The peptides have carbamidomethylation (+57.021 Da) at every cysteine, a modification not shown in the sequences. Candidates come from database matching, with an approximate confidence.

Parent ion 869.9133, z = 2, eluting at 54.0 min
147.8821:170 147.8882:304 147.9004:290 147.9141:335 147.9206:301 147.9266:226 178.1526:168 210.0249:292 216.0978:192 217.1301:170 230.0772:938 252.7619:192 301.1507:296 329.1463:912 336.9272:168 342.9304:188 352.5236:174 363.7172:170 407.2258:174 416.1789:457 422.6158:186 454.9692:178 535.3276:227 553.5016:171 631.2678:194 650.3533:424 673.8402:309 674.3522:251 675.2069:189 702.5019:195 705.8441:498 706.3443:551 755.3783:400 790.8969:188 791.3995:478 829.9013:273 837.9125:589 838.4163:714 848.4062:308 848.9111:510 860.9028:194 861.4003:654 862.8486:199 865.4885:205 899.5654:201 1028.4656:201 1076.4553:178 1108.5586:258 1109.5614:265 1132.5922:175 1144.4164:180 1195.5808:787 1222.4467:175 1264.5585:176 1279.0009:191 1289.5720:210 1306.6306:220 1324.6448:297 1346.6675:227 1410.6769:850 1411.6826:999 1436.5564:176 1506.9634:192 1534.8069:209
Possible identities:
  [Carbamyl]-DAVSQSDETIDM[Oxidation]LKK - strong, 85%
PTMs: carbamylation on the N-terminus and oxidation on M12
Formula: C70H119N19O30S
Calculated mass: 1737.8091 Da
Precursor error: +1.7 ppm
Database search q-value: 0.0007
Protein match: Conserved domain protein (cbdbA1024, A0A916KMN4)
Organism: Dehalococcoides mccartyi
Order not shown by the fragments: D7-I10, M12-K15
Fragment assignments: y4 = 535.3276, y5 = 650.3533, y9 = 1108.5586, y10 = 1195.5808, y12 = 1410.6769, y12^2+ = 705.8441, y13^2+ = 755.3783, y14^2+ = 790.8969, b2 = 230.0772, b3 = 329.1463, b4 = 416.1789, b6 = 631.2678, y11-NH3 = 1306.6306, y12-CH4SO^2+ = 673.8402, a3 = 301.1507, prec-CH4SO^2+ = 837.9125, prec-H2O^2+ = 860.9028, prec-NH3^2+ = 861.4003, y12^2+ 13C = 706.3443, prec-CH4SO^2+ 13C = 838.4163, y9 13C = 1109.5614, y12 13C = 1411.6826

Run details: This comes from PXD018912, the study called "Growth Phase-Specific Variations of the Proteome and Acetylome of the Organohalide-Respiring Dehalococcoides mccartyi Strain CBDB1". The sample was taken from Dehalococcoides mccartyi CBDB1. Sample details: strain: CBDB1; material: cells; medium: carbonate-buffered synthetic medium with acetate, hydrogen and 1,2,3-trichlorobenzene. Proteins were proteolysed with trypsin.